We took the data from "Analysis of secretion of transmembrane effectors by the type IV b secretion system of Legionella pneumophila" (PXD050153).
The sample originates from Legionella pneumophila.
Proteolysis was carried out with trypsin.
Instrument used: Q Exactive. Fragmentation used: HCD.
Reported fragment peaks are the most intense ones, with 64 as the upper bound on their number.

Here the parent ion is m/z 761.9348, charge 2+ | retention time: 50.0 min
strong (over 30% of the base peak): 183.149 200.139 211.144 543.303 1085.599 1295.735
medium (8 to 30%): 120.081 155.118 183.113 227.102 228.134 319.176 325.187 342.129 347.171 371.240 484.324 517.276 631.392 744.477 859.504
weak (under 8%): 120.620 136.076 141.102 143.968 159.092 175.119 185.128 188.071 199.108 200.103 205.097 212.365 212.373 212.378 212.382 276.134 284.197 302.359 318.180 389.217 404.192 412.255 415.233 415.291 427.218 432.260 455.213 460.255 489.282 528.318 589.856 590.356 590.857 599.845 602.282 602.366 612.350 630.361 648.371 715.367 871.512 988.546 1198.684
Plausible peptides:
1. NIPLPEDIFLPVR, very strong
Backbone bonds with an ion: 10 of 12
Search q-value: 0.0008
Residues the ladder does not order: N1-I2, P11-V12
Fragment matches: y1 at 175.119; y3 at 371.240; y4 at 484.324; y5 at 631.392; y6 at 744.477; y7 at 859.504; y8 at 988.546; y9 at 1085.599; y9++ at 543.303; y10 at 1198.684; y10++ at 599.845; y11 at 1295.735; y11++ at 648.371; b2 at 228.134; b3 at 325.187; a2 at 200.139; int IP-CO at 183.149; int PE-CO at 199.108; int IP at 211.144; int PE at 227.102; int PED at 342.129; int LPED at 455.213; int PEDIF at 602.282; int PEDIFL at 715.367; immonium F at 120.081